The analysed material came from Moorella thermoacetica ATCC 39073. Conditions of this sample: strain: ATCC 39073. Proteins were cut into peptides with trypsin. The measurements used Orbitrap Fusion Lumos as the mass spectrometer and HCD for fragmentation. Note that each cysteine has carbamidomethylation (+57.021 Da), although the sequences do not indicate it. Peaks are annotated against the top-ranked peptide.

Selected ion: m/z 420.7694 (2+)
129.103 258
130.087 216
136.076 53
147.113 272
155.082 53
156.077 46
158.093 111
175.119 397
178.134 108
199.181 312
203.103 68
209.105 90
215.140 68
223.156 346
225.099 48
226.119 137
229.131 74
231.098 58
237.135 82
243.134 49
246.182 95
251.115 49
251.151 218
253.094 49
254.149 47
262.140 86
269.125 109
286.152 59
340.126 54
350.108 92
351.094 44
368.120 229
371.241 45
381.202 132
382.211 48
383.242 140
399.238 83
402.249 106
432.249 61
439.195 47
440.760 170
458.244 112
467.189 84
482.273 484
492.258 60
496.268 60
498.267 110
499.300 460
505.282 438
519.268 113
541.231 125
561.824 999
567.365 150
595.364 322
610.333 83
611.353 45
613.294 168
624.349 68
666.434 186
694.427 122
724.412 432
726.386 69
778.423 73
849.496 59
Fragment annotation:
147.113 → y1
246.182 → y2
482.273 → b4
595.364 → b5
694.427 → b6
129.103 → y1-H2O
130.087 → y1-NH3
237.135 → b2-NH3
567.365 → a5
666.434 → a6
Putative peptide: RPVEIVK
P(correct): 0.45
Other candidates: RPVELVK (prob. 0.45)